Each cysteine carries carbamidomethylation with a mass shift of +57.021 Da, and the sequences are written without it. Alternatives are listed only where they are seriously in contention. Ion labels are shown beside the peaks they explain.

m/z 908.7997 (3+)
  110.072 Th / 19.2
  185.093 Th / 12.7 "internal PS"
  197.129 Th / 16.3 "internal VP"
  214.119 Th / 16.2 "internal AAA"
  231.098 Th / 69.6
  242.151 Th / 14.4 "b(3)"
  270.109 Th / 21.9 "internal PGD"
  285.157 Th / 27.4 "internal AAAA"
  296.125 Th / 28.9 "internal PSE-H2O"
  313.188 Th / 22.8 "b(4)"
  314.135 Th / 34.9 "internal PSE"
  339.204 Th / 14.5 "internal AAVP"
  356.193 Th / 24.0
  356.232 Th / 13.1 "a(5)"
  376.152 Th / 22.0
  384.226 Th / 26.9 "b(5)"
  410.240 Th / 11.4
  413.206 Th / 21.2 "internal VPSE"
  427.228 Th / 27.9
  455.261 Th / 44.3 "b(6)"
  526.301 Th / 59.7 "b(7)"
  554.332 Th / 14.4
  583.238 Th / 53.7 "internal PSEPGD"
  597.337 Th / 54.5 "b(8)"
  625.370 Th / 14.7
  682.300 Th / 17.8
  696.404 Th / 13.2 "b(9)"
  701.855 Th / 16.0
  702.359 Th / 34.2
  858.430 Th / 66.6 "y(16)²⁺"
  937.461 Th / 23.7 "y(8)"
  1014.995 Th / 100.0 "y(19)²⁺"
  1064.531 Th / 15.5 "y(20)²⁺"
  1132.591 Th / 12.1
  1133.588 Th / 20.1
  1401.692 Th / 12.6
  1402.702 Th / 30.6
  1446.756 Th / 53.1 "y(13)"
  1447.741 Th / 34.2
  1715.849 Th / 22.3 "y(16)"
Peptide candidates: {"AVAAAAAAVPSEPGDPLEAVAFEEKEGK": "fairly high, 90%"}
Modifications: none
Molecular formula: C120H190N30O42
Theoretical neutral mass: 2723.3654 Da
Mass error: +4.4 ppm
Explained intensity: 67%
From protein: Tyrosine 3-monooxygenase (TH, P07101)
Taxon: Homo sapiens
Neutral mass: 2723.377 Da
Order not shown by the fragments: A1-A3, P10-E12, P13-D15, P16-V20, A21-K28

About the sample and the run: The sample material stems from Homo sapiens. Fragmentation was carried out by HCD.